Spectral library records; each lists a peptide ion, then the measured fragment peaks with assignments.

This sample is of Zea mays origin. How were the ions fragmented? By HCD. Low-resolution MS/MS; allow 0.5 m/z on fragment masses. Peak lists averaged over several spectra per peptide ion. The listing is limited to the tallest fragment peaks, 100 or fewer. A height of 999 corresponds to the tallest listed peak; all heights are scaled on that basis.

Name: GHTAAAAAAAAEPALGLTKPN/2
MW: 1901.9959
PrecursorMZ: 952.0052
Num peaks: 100
129.11 635
136.05 210
147.05 176
167.05 213 a2
175.06 174
185.04 195
186.10 250
195.06 764 b2
201.11 252
202.10 228
214.08 197
230.09 999 y2
244.08 294
271.13 216
272.10 240
273.95 213
277.89 342
284.16 219
296.10 603 b3
299.00 183
315.21 269
333.03 252
339.13 267 a4
343.06 222
349.08 408 b4-18
358.17 340 y3
367.07 200 b4
375.03 174
382.16 222
387.05 208
410.08 211 a5
420.09 252 b5-18
438.09 489 b5
452.15 345
459.14 270 y4
481.18 214 a6
491.07 268
509.20 695 b6
513.17 208
535.30 202
536.21 256
539.19 219
553.27 341
554.16 247
562.10 311
565.18 265
566.38 188
573.20 183
580.26 630 b7
581.33 443
629.33 303 y6
630.29 228
637.56 176
651.28 463 b8
652.24 327
658.24 198
672.23 211
676.56 200
681.28 509
682.38 173
693.45 240
722.33 628 b9
723.35 267 b9 13C
732.27 193
733.40 350 y16(2+)
742.34 181 y7
765.44 487
766.24 489
793.29 698 b10
794.33 203 b10 13C
824.76 205
831.51 178
864.31 402 b11
871.33 176
907.39 199
910.46 594 y9
911.29 275 y9 13C
934.07 689
942.66 304 precursor-18(2+)
943.54 365
975.42 179 b12-18
993.36 594 b12
994.53 187 b12 13C
1005.25 258
1006.34 273
1024.42 203
1039.53 177 y10
1058.23 193
1110.48 204 y11
1181.49 556 y12
1182.55 210 y12 13C
1189.33 185
1252.63 504 y13
1253.54 337 y13 13C
1323.69 311 y14
1325.61 190
1394.74 221 y15
1395.67 219 y15 13C
1465.70 270 y16
1536.88 238 y17
Match confidence: high